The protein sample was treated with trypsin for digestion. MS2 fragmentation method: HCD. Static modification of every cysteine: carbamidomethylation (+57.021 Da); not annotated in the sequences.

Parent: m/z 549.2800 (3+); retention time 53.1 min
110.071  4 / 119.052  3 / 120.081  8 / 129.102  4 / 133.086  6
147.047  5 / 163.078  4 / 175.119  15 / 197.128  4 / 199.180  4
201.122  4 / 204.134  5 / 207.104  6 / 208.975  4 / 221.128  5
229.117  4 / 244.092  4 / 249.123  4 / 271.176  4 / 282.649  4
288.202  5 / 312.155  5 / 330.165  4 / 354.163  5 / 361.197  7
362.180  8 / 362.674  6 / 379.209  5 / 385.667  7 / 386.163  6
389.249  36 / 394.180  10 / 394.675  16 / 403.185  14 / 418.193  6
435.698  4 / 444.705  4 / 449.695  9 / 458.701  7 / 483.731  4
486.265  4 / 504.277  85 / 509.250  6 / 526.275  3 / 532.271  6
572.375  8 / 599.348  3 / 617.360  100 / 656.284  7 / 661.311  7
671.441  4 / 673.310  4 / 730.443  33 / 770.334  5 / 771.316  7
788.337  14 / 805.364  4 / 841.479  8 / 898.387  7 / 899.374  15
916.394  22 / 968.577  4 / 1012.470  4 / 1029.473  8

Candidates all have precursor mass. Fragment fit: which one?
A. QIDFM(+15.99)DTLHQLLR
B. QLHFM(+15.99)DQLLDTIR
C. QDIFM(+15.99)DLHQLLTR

B fits best.

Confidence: 0.99
Peak annotations:
175.119  y1+
288.202  y2+
389.249  y3+
504.277  y4+
617.360  y5+
730.443  y6+
379.209  b3+
526.275  b4+
673.310  b5+
788.337  b6+
394.675  b6++
916.394  b7+
458.701  b7++
1029.473  b8+
271.176  y2-NH3+
486.265  y4-H2O+
599.348  y5-H2O+
841.479  y7-NH3+
361.197  b3-H2O+
362.180  b3-NH3+
509.250  b4-NH3+
656.284  b5-NH3+
770.334  b6-H2O+
771.316  b6-NH3+
385.667  b6-H2O++
386.163  b6-NH3++
898.387  b7-H2O+
899.374  b7-NH3+
449.695  b7-H2O++
201.122  internal-LD-CO
229.117  internal-LD
244.092  internal-DQ
312.155  internal-LDT-H2O
330.165  internal-LDT
110.071  H immonium
120.081  F immonium